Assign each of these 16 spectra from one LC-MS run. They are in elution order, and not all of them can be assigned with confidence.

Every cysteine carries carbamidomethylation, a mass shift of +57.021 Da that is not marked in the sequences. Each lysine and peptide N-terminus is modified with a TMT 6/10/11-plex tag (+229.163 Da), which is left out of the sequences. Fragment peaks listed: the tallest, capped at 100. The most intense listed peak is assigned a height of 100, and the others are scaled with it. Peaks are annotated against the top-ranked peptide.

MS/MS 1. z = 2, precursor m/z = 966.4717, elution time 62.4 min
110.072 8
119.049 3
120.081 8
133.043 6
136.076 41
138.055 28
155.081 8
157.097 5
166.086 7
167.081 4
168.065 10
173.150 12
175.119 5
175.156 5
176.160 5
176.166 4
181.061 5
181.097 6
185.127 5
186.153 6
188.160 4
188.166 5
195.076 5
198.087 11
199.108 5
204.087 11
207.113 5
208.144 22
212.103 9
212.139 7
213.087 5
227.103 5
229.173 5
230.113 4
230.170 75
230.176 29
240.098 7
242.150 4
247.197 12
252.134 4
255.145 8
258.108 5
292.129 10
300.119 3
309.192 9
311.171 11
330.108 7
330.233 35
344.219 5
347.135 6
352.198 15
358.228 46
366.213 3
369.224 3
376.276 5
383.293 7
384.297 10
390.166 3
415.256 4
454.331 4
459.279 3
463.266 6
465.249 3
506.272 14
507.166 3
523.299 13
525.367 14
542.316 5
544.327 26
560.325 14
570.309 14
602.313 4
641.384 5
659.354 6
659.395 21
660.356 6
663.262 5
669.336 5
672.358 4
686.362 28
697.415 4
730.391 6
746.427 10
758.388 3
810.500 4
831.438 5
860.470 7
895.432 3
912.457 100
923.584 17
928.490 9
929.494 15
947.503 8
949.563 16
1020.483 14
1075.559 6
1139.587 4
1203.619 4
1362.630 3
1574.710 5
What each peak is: 175.119 is y1 | 369.224 is y3 | 523.299 is y5 | 686.362 is y6 | 912.457 is y8 | 1362.630 is y12 | 1574.710 is y14 | 358.228 is b1 | 570.309 is b3 | 758.388 is b5 | 1020.483 is b7 | 255.145 is y2-NH3 | 352.198 is y3-NH3 | 506.272 is y5-NH3 | 669.336 is y6-NH3 | 895.432 is y8-NH3 | 330.233 is a1 | 542.316 is a3 | 730.391 is a5 | 252.134 is int PGP | 300.119 is int PDS | 390.166 is int PEY | 663.262 is int PDSTFD | 120.081 is imm. F | 136.076 is imm. Y | 230.170 is cleaved tag
Hits:
1) QPDSTFDPEYPGPPR (99%)
Modified residues: only the fixed ones; Monoisotopic mass: 1930.9264 Da; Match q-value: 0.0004

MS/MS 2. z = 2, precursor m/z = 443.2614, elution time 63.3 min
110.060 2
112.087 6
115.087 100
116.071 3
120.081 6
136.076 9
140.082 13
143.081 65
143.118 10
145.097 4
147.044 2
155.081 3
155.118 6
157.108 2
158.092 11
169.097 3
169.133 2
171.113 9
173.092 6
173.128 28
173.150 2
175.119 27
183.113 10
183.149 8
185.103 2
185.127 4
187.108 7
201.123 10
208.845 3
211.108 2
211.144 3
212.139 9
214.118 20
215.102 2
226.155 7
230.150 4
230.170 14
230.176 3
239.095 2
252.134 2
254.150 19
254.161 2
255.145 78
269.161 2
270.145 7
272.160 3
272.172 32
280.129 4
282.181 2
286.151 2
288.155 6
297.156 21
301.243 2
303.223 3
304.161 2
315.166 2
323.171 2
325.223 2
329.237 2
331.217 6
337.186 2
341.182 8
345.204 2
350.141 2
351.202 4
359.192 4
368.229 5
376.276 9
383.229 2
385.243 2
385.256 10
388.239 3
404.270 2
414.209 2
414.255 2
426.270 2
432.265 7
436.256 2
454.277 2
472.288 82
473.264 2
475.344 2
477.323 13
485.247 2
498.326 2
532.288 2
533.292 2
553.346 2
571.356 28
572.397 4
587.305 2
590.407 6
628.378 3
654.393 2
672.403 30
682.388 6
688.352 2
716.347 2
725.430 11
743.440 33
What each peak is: none
Hits: no reliable match

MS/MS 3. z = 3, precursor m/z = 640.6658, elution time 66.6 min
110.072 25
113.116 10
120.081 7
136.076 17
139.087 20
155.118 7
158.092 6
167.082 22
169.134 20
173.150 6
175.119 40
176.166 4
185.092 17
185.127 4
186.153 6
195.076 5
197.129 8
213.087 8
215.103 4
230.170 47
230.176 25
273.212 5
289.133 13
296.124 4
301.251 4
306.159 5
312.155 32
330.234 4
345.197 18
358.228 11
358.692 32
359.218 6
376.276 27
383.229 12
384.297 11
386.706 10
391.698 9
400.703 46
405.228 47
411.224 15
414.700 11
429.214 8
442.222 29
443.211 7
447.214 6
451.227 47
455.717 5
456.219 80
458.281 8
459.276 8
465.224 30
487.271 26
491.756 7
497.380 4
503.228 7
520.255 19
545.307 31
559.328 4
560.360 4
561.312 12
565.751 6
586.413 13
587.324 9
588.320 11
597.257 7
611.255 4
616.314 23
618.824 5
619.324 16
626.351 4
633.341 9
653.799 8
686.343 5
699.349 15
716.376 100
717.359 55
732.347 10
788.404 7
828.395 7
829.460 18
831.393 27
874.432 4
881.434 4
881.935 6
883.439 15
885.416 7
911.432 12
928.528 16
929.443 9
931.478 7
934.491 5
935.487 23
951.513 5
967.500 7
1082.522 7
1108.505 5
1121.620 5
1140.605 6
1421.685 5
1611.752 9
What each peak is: none
Hits: not identified

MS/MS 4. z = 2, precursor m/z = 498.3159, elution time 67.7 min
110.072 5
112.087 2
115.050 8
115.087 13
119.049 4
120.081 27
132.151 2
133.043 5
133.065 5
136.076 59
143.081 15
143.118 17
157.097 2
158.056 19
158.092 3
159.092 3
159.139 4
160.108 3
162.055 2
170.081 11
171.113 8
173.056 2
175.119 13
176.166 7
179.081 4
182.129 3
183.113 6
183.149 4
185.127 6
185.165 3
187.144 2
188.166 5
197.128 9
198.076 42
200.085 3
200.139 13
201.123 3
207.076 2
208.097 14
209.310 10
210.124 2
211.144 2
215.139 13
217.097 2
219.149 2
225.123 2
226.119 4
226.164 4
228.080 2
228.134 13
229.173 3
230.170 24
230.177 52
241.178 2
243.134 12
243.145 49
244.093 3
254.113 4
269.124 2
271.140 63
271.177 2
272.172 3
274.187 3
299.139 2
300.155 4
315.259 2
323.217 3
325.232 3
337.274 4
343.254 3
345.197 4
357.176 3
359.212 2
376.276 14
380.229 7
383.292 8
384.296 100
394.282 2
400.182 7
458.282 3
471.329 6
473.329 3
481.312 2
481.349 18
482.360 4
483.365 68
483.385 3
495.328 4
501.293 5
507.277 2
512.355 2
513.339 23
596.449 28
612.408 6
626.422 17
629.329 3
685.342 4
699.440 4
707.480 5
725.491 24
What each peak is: none
Hits: no peptide assigned

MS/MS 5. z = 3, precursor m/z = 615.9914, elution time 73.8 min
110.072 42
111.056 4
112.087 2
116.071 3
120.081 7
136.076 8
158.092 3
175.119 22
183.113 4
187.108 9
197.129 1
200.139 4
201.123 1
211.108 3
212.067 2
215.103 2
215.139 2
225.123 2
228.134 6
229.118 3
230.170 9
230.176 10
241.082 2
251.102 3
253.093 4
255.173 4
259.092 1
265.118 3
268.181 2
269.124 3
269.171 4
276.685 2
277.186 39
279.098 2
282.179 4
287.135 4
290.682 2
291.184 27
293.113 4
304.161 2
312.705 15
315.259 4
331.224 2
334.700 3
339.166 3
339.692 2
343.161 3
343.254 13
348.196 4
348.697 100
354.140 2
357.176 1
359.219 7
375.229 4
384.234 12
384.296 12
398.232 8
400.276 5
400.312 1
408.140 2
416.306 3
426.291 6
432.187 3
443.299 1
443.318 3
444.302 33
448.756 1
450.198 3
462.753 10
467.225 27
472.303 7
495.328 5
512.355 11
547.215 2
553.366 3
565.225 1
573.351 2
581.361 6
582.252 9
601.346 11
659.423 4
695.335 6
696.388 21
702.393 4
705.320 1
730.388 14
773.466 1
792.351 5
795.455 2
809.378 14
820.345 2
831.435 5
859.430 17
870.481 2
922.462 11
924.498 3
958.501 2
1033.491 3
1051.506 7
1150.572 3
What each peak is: 175.119 is y1 | 304.161 is y2 | 467.225 is y3 | 582.252 is y4 | 695.335 is y5 | 809.378 is y6 | 922.462 is y7 | 1051.506 is y8 | 1150.572 is y9 | 343.254 is b1 | 444.302 is b2 | 581.361 is b3 | 291.184 is b3++ | 696.388 is b4 | 348.697 is b4++ | 795.455 is b5 | 398.232 is b5++ | 924.498 is b6 | 462.753 is b6++ | 158.092 is y1-NH3 | 287.135 is y2-NH3 | 450.198 is y3-NH3 | 565.225 is y4-NH3 | 339.166 is y5-H2O++ | 792.351 is y6-NH3 | 1033.491 is y8-H2O | 426.291 is b2-H2O | 282.179 is b3-H2O++ | 339.692 is b4-H2O++ | 315.259 is a1 | 416.306 is a2 | 553.366 is a3 | 187.108 is int DV-CO | 200.139 is int LN-CO | 201.123 is int VE-CO | 211.108 is int VE-H2O | 215.103 is int DV | 228.134 is int LN | 229.118 is int VE | 251.102 is int DY-CO | 253.093 is int HD | 265.118 is int YE-CO | 279.098 is int DY | 293.113 is int YE | 343.161 is int NLD | 354.140 is int THD | 357.176 is int ELN | 408.140 is int DYE | 110.072 is imm. H | 112.087 is imm. R-NH3 | 136.076 is imm. Y | 230.170 is cleaved tag
Hits:
1) LTHDVELNLDYER (99%)
Modified residues: only the fixed ones; Monoisotopic mass: 1844.9471 Da; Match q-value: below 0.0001

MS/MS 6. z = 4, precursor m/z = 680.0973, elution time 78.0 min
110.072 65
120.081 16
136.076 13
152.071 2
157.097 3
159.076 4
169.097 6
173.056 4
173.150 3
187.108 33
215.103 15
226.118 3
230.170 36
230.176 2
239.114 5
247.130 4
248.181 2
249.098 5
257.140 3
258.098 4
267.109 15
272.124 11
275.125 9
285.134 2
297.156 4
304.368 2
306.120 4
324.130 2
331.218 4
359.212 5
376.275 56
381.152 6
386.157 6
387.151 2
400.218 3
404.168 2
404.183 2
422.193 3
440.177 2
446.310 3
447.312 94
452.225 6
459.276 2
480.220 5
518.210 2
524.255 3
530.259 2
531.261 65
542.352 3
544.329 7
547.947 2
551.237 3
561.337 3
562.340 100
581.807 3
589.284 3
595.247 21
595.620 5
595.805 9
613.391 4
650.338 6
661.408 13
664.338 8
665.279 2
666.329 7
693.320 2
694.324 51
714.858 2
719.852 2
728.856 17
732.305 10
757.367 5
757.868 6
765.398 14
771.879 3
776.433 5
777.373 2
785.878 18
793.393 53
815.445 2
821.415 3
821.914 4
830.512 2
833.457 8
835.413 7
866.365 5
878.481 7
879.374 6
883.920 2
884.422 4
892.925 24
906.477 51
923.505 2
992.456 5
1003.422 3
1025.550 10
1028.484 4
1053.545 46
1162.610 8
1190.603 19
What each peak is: none
Hits: none found

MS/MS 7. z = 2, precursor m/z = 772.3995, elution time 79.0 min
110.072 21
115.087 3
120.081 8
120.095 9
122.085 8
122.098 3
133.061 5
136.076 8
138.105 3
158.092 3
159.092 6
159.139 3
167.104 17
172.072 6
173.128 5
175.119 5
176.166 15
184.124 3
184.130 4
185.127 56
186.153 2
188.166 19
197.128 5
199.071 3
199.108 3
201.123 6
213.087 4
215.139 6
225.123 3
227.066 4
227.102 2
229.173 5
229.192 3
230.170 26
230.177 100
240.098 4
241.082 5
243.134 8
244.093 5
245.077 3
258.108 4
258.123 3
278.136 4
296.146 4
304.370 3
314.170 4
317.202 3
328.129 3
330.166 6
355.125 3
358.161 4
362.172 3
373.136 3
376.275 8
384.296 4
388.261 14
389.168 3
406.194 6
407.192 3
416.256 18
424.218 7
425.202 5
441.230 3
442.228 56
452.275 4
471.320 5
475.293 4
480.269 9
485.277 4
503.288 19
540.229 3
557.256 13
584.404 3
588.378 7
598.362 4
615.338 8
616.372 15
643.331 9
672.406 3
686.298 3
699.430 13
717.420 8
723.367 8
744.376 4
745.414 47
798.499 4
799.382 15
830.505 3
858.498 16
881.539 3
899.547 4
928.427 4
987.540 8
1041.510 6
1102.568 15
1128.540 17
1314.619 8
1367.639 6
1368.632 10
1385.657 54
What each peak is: none
Hits: no peptide assigned

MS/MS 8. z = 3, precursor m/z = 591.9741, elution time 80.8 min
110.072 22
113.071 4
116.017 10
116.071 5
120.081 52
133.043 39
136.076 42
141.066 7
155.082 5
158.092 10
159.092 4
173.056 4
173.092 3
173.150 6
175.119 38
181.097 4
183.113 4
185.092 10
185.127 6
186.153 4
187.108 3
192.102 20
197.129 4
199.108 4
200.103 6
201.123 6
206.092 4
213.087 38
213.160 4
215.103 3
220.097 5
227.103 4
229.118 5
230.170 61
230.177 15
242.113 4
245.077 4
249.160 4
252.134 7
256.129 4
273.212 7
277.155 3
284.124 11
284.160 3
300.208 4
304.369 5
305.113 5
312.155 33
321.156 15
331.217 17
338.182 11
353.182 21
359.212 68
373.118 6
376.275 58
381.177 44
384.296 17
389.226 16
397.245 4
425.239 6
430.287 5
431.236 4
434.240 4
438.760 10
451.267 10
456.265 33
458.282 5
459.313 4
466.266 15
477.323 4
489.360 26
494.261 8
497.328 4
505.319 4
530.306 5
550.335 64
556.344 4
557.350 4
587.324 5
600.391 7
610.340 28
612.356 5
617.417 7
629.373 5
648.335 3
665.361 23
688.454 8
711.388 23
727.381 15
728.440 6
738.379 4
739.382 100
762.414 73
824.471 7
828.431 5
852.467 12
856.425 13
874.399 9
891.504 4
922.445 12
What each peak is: 175.119 is y1 | 338.182 is y2 | 451.267 is y3 | 550.335 is y4 | 665.361 is y5 | 762.414 is y6 | 922.445 is y7 | 359.212 is b1 | 456.265 is b2 | 610.340 is b4 | 739.382 is b5 | 852.467 is b6 | 158.092 is y1-NH3 | 321.156 is y2-NH3 | 434.240 is y3-NH3 | 648.335 is y5-NH3 | 331.217 is a1 | 711.388 is a5 | 824.471 is a6 | 252.134 is int PPG | 284.124 is int PGE | 312.155 is int PDV | 373.118 is int CPD | 381.177 is int PPGE | 425.239 is int PDVL | 494.261 is int PPGEL | 133.043 is imm. C(cam) | 136.076 is imm. Y | 230.170 is cleaved tag
Hits:
1) EPPGELCPDVLYR (99%)
Modified residues: only the fixed ones; Monoisotopic mass: 1772.8970 Da; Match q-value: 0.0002

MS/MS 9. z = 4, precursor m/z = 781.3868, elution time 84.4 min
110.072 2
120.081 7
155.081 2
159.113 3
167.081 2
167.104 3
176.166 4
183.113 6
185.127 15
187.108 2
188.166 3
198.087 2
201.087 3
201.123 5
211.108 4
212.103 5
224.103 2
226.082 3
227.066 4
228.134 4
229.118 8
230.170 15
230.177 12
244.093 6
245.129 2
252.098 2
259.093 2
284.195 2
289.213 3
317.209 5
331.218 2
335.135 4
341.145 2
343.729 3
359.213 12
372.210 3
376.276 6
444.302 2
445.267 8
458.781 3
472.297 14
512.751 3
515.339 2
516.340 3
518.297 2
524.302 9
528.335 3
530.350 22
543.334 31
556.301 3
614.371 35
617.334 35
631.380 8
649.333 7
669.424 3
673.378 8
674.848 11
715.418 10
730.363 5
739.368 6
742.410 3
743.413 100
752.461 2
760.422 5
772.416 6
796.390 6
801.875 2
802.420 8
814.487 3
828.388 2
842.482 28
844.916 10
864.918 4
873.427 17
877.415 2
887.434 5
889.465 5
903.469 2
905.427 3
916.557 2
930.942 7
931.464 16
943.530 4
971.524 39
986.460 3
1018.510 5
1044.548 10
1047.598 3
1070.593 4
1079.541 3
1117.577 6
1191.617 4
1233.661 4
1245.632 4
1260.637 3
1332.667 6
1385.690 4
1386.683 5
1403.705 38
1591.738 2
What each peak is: 376.276 is y1 | 530.350 is y3 | 343.729 is y4++ | 556.301 is y7++ | 649.333 is y9++ | 828.388 is y12++ | 905.427 is y14++ | 359.213 is b1 | 472.297 is b2 | 543.334 is b3 | 614.371 is b4 | 743.413 is b5 | 842.482 is b6 | 971.524 is b7 | 1070.593 is b8 | 669.424 is y4-NH3 | 916.557 is y6-CH4SO | 1047.598 is y7-CH4SO | 524.302 is y7-CH4SO++ | 1233.661 is y9-CH4SO | 617.334 is y9-CH4SO++ | 796.390 is y12-CH4SO++ | 873.427 is y14-CH4SO++ | 331.218 is a1 | 444.302 is a2 | 515.339 is a3 | 715.418 is a5 | 814.487 is a6 | 943.530 is a7 | 155.081 is int GP | 185.127 is int LA | 201.087 is int AE | 201.123 is int EV-CO | 211.108 is int EV-H2O | 212.103 is int PN | 228.134 is int VQ | 229.118 is int EV | 244.093 is int QD | 341.145 is int PNE | 120.081 is imm. F | 230.170 is cleaved tag
Hits:
1) ELAAEVEVQDGPNEDGEMFM(ox)RPGK (50%)
2) ELAAEVEVQDGPNEDGEM(ox)FMRPGK (50%)

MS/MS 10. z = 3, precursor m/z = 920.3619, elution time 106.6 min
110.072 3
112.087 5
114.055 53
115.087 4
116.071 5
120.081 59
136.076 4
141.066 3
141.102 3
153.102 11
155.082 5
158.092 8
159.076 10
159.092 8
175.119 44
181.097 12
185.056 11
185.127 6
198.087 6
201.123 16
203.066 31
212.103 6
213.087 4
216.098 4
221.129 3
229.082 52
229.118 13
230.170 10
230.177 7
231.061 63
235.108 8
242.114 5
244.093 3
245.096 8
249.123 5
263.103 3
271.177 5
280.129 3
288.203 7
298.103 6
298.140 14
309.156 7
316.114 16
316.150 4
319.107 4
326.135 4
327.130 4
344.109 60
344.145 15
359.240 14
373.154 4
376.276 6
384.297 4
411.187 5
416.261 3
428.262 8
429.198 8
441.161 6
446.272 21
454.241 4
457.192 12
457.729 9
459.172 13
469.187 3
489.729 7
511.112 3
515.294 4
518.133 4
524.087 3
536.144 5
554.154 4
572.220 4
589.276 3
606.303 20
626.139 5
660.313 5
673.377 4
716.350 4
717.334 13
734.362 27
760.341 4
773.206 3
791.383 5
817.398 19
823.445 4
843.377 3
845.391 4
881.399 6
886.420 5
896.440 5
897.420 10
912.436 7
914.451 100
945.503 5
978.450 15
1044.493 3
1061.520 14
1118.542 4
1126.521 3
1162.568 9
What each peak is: none
Hits: none found

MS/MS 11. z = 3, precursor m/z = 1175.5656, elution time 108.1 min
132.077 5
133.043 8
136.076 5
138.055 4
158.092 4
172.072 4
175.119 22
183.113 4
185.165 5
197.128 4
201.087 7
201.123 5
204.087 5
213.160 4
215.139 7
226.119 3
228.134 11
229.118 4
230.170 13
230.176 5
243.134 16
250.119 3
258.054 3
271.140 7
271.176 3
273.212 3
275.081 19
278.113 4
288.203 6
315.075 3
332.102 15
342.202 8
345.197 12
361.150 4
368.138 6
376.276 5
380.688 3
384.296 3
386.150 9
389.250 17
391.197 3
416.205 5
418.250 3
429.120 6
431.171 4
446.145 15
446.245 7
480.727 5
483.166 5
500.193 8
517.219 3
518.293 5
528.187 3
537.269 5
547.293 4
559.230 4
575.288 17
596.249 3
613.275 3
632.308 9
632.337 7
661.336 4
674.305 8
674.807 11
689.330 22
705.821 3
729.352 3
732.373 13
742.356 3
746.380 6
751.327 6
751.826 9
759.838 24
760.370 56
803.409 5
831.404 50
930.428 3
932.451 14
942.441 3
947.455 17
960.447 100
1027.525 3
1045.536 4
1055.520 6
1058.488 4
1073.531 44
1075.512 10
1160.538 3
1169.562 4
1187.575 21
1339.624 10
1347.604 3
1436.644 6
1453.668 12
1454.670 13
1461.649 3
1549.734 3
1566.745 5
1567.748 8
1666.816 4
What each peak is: 175.119 is y1 | 288.203 is y2 | 389.250 is y3 | 518.293 is y4 | 632.337 is y5 | 746.380 is y6 | 947.455 is y8 | 1075.512 is y9 | 1339.624 is y11 | 1453.668 is y12 | 1566.745 is y13 | 1169.562 is y20++ | 345.197 is b1 | 446.245 is b2 | 575.288 is b3 | 632.308 is b4 | 689.330 is b5 | 760.370 is b6 | 831.404 is b7 | 960.447 is b8 | 1073.531 is b9 | 1187.575 is b10 | 1347.604 is b11 | 1461.649 is b12 | 158.092 is y1-NH3 | 271.176 is y2-NH3 | 729.352 is y6-NH3 | 930.428 is y8-NH3 | 1058.488 is y9-NH3 | 1436.644 is y12-NH3 | 1549.734 is y13-NH3 | 742.356 is b6-H2O | 942.441 is b8-H2O | 1055.520 is b9-H2O | 418.250 is a2 | 547.293 is a3 | 661.336 is a5 | 732.373 is a6 | 803.409 is a7 | 932.451 is a8 | 1045.536 is a9 | 172.072 is int NG | 185.165 is int VI-CO | 197.128 is int TL-H2O | 201.087 is int AE | 201.123 is int EV-CO | 213.160 is int VI | 215.139 is int TL | 228.134 is int IN | 229.118 is int EV | 243.134 is int EI | 250.119 is int NY-CO | 271.140 is int NGV | 275.081 is int NC | 278.113 is int NY | 332.102 is int CNG | 342.202 is int VIE | 391.197 is int INY | 431.171 is int CNGV | 446.145 is int NCNG | 133.043 is imm. C(cam) | 136.076 is imm. Y | 230.170 is cleaved tag | 1454.670 is y12 M+1 | 1567.748 is y13 M+1
Hits:
1) DTEGGAAEINCNGVIEVINYTQNSNNETLR (99%)
Modified residues: only the fixed ones; Monoisotopic mass: 3523.6688 Da; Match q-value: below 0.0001

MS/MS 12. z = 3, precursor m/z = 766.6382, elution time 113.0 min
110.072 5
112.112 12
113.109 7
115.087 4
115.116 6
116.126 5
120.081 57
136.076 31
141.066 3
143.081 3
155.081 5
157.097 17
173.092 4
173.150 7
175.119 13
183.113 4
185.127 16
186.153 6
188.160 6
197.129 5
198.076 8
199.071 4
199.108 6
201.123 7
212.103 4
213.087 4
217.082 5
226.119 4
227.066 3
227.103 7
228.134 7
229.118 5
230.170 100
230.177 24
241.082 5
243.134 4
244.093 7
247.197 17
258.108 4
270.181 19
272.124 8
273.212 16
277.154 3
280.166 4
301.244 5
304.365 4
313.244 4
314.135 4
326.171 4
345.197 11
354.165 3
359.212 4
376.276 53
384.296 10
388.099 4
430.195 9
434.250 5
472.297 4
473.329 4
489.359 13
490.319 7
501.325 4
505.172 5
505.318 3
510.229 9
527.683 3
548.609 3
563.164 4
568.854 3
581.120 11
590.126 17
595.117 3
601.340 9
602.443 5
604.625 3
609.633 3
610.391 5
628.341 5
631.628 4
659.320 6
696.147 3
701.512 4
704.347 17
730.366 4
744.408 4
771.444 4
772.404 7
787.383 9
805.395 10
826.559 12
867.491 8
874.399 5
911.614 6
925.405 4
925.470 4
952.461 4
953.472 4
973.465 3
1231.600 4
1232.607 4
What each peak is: none
Hits: unassigned

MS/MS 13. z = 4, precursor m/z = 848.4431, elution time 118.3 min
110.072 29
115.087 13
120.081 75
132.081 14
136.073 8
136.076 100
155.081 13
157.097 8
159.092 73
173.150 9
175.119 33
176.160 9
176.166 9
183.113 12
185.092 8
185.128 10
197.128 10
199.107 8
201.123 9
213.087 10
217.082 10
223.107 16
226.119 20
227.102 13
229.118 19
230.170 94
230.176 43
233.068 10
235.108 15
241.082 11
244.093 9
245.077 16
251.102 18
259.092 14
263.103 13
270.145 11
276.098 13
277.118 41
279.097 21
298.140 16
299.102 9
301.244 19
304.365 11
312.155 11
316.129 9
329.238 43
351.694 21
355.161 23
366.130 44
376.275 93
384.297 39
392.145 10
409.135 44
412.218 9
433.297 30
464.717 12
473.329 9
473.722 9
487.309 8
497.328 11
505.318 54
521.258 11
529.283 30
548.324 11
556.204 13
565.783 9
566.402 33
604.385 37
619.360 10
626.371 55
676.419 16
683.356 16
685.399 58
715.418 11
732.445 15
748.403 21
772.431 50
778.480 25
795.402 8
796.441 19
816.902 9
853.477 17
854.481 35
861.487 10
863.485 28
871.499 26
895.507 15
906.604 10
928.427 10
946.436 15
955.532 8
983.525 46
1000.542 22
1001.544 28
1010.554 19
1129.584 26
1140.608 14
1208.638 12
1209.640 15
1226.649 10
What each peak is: none
Hits: no peptide assigned

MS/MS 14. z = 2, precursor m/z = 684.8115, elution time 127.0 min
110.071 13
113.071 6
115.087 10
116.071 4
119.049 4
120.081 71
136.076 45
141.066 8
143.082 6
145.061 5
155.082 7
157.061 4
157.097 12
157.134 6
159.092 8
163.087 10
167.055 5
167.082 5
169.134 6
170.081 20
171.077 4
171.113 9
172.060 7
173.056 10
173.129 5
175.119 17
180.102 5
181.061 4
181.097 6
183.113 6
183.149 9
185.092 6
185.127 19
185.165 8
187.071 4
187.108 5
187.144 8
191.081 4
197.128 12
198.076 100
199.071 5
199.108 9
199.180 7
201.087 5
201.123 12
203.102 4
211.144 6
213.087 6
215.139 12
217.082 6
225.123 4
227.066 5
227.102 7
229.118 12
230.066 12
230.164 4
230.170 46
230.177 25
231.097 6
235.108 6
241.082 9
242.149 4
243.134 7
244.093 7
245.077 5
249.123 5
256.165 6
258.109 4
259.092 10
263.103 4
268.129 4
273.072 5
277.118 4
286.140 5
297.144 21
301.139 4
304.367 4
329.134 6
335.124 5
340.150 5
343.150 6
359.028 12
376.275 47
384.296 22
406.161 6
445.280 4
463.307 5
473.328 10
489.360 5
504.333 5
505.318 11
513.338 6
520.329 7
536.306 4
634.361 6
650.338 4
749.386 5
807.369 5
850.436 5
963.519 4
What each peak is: none
Hits: not identified

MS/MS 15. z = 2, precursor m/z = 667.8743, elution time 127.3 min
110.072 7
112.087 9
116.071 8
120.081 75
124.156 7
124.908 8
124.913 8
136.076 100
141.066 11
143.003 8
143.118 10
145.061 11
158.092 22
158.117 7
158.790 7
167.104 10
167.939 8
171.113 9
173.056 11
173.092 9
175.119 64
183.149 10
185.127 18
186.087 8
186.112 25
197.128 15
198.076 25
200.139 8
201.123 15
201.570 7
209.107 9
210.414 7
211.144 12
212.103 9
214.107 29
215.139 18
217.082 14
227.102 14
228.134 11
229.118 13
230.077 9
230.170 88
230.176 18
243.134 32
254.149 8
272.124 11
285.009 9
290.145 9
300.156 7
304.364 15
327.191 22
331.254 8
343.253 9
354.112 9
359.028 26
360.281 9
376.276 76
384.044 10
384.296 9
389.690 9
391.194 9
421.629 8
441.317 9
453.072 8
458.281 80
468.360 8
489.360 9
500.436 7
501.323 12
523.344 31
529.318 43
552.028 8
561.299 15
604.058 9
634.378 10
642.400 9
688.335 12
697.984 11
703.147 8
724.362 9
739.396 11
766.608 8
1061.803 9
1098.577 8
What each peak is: none
Hits: unassigned

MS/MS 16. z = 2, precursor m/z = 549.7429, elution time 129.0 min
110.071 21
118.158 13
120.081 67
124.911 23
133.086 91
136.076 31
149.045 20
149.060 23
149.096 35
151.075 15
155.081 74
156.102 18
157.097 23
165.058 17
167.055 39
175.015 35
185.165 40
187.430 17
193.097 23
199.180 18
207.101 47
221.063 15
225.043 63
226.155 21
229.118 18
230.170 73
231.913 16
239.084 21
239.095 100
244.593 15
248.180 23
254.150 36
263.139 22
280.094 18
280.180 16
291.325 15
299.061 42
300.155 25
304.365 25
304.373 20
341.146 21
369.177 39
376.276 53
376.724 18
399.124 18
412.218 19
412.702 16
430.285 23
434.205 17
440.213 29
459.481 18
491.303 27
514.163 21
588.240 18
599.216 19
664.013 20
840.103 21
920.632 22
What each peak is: none
Hits: none found

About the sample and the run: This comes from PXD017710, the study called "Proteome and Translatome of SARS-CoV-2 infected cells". Sampled organism(s): Homo sapiens. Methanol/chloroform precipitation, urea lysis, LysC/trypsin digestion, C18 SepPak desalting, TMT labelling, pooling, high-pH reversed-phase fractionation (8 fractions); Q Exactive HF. Experimental condition: run type: fraction series; material: cells; fraction: 2. The peptides result from digestion with trypsin. MS/MS on Q Exactive HF, fragmentation by HCD.